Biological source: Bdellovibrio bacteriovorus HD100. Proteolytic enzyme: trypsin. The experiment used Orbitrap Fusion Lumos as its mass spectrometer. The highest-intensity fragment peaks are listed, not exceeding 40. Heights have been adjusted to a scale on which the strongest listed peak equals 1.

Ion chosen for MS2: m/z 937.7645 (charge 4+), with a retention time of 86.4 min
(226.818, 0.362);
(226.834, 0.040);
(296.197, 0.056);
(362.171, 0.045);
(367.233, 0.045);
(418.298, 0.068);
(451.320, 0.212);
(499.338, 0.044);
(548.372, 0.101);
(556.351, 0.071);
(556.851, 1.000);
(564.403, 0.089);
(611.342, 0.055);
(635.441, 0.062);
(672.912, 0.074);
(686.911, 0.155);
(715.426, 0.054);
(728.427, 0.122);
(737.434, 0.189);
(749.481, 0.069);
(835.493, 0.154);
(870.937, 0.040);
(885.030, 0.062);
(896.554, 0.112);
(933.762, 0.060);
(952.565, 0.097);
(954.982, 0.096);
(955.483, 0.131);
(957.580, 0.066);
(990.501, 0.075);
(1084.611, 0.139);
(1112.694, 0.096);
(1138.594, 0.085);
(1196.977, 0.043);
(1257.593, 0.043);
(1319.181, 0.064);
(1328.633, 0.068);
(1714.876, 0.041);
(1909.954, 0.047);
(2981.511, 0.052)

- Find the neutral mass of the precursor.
  The expression (m/z − 1.00728) × 4 evaluates to 3747.029 Da.

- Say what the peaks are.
  451.320 -> y1; 564.403 -> y2; 635.441 -> y3; 749.481 -> y4; 896.554 -> y5; 1084.611 -> y7; 611.342 -> y8++; 870.937 -> y13++; 954.982 -> y15++; 990.501 -> y16++; 418.298 -> b1; 499.338 -> b3++; 1112.694 -> b4; 556.851 -> b4++; 686.911 -> b6++; 737.434 -> b7++; 835.493 -> b9++; 885.030 -> b10++; 728.427 -> b7-H2O++; 296.197 -> PVV internal; 362.171 -> PYT internal; 367.233 -> PVVA internal; 955.483 -> y15++ iso1

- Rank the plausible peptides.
  (+304.21)-LK(+304.21)FDPYTPVVAPAFAEDGHGMFNAIK(+304.21) - 99%

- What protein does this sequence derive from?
  Polyphosphate kinase (ppk, Q6MP55), residues 335 to 360.